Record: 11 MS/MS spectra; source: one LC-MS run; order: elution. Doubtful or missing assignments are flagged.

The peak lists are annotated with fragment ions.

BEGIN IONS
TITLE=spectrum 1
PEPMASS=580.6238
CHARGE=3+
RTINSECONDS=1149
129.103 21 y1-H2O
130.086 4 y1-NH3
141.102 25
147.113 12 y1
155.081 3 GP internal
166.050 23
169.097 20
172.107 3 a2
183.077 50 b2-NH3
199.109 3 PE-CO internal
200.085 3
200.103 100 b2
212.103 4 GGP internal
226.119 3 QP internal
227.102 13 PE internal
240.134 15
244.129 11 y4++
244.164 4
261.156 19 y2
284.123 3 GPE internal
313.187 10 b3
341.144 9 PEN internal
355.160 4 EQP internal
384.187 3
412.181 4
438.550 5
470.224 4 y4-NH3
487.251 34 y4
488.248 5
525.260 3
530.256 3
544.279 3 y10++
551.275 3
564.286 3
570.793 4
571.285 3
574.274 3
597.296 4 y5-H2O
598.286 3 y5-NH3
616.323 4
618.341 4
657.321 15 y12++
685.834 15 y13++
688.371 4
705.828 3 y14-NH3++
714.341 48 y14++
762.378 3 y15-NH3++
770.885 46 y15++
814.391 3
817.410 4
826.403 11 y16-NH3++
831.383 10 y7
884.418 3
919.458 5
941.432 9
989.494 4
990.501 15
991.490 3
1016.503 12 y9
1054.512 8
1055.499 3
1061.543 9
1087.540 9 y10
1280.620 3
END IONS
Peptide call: AQLGGPEAGKSEQPENK
Estimated confidence: confident

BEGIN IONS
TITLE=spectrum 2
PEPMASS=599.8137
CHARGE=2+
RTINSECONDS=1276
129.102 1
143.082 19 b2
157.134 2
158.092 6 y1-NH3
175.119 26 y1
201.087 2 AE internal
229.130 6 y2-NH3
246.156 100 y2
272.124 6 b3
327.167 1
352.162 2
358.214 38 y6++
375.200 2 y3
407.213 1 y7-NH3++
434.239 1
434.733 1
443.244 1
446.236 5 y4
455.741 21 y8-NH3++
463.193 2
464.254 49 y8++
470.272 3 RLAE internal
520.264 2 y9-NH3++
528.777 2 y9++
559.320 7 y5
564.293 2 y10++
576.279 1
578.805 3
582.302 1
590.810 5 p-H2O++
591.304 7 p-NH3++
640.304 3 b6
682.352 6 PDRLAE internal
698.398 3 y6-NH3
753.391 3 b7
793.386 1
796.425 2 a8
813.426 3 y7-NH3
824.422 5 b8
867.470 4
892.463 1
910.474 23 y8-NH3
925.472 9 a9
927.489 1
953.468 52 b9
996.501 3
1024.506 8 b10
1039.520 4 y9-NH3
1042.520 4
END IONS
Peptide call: AAEPDRLAEAR
Estimated confidence: confident

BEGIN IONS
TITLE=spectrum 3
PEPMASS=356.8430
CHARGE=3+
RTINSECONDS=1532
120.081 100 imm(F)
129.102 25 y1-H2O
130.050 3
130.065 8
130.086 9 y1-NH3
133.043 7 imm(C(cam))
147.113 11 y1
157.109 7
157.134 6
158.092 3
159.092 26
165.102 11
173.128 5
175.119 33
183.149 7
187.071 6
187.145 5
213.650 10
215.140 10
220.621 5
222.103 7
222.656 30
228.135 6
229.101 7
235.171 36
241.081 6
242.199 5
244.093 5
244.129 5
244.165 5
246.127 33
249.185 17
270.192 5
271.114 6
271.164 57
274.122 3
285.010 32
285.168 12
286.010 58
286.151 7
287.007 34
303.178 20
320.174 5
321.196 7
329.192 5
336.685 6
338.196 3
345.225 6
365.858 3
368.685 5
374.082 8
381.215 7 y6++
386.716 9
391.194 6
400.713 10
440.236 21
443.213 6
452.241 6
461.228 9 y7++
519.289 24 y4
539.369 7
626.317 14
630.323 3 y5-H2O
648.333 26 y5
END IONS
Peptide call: FC[Carbamidomethyl]LESERK
Estimated confidence: confident

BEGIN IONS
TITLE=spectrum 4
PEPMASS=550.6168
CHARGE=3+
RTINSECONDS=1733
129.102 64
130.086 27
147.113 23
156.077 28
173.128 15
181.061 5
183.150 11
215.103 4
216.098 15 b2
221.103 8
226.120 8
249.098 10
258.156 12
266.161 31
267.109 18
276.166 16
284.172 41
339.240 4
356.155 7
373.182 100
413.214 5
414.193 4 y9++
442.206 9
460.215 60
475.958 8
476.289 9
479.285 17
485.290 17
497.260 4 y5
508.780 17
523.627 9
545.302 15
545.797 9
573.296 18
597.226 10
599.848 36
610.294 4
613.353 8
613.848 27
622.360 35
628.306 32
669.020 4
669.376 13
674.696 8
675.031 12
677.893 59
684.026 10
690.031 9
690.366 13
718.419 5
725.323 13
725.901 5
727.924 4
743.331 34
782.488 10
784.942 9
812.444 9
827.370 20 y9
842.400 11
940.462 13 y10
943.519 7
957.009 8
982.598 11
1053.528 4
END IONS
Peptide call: SQGPQVILGGSEGHGAR
Estimated confidence: fairly confident
Probable co-eluting peptide: RTDSLSSLRPIKVDSQEHK [z=4] - y1 147.11, b2 258.16, y2 284.17, b3 373.18, y3 413.21, b4 460.22, b5 573.30, y5 628.31, y6 743.33, y7 842.40

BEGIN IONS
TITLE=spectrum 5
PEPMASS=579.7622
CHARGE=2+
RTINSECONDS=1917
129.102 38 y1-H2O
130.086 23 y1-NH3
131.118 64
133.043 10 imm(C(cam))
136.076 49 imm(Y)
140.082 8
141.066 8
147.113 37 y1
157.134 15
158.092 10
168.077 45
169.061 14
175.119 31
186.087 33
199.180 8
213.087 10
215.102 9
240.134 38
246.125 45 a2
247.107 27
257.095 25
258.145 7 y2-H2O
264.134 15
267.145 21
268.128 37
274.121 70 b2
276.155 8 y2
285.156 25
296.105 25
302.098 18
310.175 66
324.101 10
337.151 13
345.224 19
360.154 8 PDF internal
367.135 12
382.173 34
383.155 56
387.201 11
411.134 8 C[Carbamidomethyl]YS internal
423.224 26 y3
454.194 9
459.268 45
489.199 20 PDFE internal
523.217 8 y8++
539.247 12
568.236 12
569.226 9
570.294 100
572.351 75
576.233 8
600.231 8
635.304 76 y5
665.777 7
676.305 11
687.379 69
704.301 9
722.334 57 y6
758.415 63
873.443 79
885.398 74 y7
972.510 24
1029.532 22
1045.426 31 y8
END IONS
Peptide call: IC[Carbamidomethyl]YSPDFEK
Estimated confidence: confident

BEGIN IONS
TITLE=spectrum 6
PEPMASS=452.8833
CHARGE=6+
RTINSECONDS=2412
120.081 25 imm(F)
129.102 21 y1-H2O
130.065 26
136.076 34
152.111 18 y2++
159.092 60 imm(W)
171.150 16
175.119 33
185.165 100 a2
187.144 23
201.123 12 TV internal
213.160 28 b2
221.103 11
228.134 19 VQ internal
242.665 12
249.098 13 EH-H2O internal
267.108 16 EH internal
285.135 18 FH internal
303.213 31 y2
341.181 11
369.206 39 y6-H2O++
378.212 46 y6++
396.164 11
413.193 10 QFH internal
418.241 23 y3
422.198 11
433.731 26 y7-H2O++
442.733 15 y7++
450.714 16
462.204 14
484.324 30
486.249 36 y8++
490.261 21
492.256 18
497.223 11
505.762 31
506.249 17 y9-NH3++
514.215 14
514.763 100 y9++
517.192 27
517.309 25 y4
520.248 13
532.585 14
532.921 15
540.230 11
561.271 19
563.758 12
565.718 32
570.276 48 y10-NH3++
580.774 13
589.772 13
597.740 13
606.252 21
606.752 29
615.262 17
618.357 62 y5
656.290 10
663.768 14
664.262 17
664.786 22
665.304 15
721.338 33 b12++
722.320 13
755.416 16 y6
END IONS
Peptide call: LVQFHFHWGSSDDQGSEHTVDRK
Estimated confidence: fairly confident

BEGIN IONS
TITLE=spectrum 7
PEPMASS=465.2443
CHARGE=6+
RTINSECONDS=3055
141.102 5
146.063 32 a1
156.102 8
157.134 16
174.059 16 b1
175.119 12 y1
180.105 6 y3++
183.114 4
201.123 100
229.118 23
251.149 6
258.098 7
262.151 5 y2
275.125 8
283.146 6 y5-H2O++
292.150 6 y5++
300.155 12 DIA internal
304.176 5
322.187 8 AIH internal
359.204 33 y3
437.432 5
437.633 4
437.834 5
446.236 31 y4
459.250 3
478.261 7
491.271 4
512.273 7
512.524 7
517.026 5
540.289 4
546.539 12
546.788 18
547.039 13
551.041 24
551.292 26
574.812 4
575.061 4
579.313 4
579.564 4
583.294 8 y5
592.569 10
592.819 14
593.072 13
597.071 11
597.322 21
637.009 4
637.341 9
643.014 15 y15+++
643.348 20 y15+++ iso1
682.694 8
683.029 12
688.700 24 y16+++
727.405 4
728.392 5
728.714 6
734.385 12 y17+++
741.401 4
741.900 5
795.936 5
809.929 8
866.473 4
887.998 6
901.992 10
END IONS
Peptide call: [Acetyl]-MDIAIHHPWIRRPFFPFHSPSR
Estimated confidence: fairly confident

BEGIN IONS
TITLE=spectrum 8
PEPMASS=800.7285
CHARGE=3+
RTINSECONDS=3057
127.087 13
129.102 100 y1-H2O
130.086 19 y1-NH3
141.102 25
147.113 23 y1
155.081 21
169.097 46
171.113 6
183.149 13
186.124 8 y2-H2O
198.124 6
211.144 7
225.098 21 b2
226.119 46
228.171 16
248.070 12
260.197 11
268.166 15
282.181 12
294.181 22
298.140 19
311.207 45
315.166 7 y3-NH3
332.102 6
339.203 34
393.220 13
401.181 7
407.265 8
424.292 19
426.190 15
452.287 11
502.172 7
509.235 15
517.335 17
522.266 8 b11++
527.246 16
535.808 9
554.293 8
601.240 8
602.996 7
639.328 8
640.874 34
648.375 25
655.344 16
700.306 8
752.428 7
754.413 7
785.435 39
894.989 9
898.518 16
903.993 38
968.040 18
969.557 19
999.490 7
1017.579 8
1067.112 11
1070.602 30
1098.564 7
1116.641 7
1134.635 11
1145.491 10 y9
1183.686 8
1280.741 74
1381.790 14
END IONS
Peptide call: SHGGLGGSYKVIVYEMENFQGK
Estimated confidence: tentative

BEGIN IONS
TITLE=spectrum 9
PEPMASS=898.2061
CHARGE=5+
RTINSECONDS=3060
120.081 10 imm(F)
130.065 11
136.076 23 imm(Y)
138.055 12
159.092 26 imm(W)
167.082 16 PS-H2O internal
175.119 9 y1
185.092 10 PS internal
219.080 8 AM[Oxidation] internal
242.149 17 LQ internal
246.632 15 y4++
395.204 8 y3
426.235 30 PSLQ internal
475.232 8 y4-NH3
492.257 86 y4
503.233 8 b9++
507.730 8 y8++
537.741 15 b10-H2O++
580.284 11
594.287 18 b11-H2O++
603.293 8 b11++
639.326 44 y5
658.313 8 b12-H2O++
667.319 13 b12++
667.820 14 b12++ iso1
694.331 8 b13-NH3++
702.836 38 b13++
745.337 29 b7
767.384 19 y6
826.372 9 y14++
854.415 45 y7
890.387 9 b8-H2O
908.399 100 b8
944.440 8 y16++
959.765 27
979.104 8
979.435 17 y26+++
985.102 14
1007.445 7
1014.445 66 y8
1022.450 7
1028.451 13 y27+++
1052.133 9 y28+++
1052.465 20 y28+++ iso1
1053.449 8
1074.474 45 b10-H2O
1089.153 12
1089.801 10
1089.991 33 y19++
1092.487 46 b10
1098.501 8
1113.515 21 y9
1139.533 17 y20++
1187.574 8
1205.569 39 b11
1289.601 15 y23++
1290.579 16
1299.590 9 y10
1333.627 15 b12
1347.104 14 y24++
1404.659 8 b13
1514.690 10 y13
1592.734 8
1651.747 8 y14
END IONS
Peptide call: KGELSDDYPSLQAM[Oxidation]GWDGNEVGSFHVHSGAWVC[Carbamidomethyl]SQFPGYR
Estimated confidence: confident

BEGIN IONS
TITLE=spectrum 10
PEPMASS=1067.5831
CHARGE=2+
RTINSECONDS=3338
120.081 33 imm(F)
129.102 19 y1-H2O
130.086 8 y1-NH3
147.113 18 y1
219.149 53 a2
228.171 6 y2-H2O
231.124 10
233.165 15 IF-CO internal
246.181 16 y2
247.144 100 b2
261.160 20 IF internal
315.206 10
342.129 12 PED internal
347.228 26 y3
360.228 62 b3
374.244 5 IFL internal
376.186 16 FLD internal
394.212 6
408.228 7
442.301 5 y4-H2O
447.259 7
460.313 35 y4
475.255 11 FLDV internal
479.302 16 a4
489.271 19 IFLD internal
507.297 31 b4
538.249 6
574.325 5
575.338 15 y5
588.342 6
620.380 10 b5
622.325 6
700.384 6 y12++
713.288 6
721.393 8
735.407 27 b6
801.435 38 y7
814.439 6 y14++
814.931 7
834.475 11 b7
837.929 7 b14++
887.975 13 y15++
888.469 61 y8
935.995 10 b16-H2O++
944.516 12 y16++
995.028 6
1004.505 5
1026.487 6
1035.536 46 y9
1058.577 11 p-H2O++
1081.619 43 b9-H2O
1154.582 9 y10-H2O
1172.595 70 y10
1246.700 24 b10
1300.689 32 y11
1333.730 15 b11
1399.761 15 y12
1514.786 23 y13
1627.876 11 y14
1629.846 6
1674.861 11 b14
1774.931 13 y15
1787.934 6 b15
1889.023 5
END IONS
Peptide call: FVIFLDVKHFSPEDLTVK
Estimated confidence: confident

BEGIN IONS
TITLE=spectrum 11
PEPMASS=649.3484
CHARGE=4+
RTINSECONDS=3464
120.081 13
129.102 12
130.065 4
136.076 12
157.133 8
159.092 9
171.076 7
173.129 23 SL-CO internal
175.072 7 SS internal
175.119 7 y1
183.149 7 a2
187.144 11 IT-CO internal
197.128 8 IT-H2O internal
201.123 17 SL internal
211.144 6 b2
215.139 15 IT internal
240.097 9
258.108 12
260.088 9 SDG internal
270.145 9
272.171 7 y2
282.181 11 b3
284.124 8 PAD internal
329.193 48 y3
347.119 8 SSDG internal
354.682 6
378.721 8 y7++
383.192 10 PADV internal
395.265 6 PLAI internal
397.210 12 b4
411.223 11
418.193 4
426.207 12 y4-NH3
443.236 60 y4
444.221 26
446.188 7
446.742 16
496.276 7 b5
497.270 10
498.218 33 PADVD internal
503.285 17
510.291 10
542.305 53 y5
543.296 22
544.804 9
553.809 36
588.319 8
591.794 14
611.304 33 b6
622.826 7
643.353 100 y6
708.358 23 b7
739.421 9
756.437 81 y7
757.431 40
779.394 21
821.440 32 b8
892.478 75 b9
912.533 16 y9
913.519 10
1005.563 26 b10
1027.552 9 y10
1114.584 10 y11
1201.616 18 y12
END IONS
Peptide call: IPADVDPLAITSSLSSDGVLTVNGPR
Estimated confidence: confident

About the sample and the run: The origin of the sample is Bos taurus. Laser capture microdissection of three cortical regions; soluble and insoluble fractions prepared; reduction, alkylation, Lys-C/trypsin digestion; LC-MS/MS on Q Exactive Plus. Sample conditions: material: lens cortex (laser capture microdissected). Proteolysis: trypsin. How were the spectra acquired? On Q Exactive Plus, using HCD.